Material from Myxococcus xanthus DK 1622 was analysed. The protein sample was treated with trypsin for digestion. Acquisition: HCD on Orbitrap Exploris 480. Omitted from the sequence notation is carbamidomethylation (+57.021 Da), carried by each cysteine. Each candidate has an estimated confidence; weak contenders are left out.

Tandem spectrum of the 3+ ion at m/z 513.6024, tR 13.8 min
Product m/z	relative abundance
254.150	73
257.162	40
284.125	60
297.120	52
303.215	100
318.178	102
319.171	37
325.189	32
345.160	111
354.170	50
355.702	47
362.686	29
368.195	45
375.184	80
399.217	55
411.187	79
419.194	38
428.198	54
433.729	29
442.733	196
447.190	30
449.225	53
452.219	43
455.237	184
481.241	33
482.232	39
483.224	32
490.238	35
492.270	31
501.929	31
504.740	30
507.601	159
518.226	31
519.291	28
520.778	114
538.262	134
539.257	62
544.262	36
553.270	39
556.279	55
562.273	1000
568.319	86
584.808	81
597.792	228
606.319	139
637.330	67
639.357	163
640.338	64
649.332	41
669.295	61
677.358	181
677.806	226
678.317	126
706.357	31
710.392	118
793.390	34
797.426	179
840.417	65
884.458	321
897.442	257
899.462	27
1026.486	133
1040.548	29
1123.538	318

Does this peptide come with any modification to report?
No reportable modification.

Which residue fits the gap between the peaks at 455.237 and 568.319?
The gap amounts to 113.082; the matching residue is leucine or isoleucine (L/I) at residue mass 113.084.

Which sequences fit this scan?
QLEGAGVSSAAIHGNK (99%)

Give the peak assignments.
m/z 884.46: y(9)
m/z 442.73: y(9)++
m/z 455.24: y(4)
m/z 797.43: y(8)
m/z 639.36: y(6)
m/z 507.60: precursor-H2O+++
m/z 538.26: b(6)-H2O
m/z 710.39: y(7)
m/z 520.78: y(11)++
m/z 318.18: y(3)
m/z 568.32: y(5)
m/z 584.81: y(13)++
m/z 411.19: b(4)-NH3
m/z 637.33: b(7)-H2O
m/z 399.22: y(8)++
m/z 556.28: b(6)
m/z 354.17: b(3)-NH3
m/z 355.70: y(7)++
m/z 649.33: y(14)++
m/z 481.24: b(5)-H2O
m/z 492.27: y(10)++
m/z 433.73: y(9)-H2O++
m/z 1040.55: y(11)

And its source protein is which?
DEAD-box ATP-dependent RNA helicase RhpA (MXAN_4081, Q1D514), residues 263 to 278.

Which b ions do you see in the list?
b6.